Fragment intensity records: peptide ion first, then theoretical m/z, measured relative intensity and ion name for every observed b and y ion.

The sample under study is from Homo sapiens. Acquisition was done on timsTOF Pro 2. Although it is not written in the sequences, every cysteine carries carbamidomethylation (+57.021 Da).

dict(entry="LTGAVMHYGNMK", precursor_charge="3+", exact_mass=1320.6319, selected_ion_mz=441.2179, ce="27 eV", ions=[(749.340,1000,"y6"),(880.380,780,"y7"),(604.781,718,"y11^2"),(449.218,603,"y4"),(612.281,593,"y5"),(525.747,555,"y9^2"),(554.257,555,"y10^2"),(490.228,426,"y8^2"),(440.694,373,"y7^2"),(979.449,330,"y8"),(278.153,297,"y2"),(1107.507,292,"y10"),(375.174,230,"y6^2"),(437.218,196,"b8^2"),(873.429,148,"b8"),(442.266,144,"b5"),(215.139,134,"b2"),(392.196,124,"y3"),(1050.486,48,"y9")])

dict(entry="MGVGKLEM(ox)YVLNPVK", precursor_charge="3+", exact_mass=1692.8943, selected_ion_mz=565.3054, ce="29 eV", ions=[(781.934,1000,"y14^2"),(753.423,885,"y13^2"),(669.429,406,"y6"),(832.493,339,"y7"),(457.277,297,"y4"),(619.320,291,"b11^2"),(490.268,273,"y8^2"),(570.361,255,"y5"),(862.416,255,"b8"),(1108.571,255,"y9"),(473.254,236,"b5"),(703.889,236,"y12^2"),(774.402,230,"b14^2"),(1025.479,176,"b9"),(1221.655,139,"y10"),(979.528,67,"y8"),(1124.548,67,"b10")])

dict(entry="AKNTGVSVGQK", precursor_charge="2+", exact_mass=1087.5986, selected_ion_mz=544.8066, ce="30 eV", ions=[(617.362,1000,"y6"),(889.474,898,"y9"),(200.139,769,"b2"),(332.193,769,"y3"),(757.420,602,"b8"),(518.293,500,"y5"),(571.320,389,"b6"),(775.431,259,"y8"),(942.500,222,"b10"),(674.383,102,"y7")])

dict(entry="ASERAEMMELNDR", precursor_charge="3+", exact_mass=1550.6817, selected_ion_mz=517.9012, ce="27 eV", ions=[(644.300,1000,"b6"),(646.315,952,"y5"),(775.340,591,"b7"),(404.189,542,"y3"),(517.273,431,"y4"),(740.830,428,"y12^2"),(777.356,399,"y6"),(697.314,383,"y11^2"),(388.174,370,"b7^2"),(389.182,363,"y6^2"),(323.661,305,"y5^2"),(906.381,281,"b8"),(444.220,247,"b4"),(515.257,242,"b5"),(1035.423,235,"b9"),(222.614,220,"b4^2"),(518.215,203,"b9^2"),(290.146,177,"y2"),(519.223,165,"y8^2"),(322.654,162,"b6^2"),(689.292,148,"b12^2"),(908.396,148,"y7"),(632.792,145,"y10^2"),(454.702,128,"y7^2"),(1037.439,123,"y8"),(453.694,102,"b8^2"),(1148.507,92,"b10"),(1108.476,53,"y9")])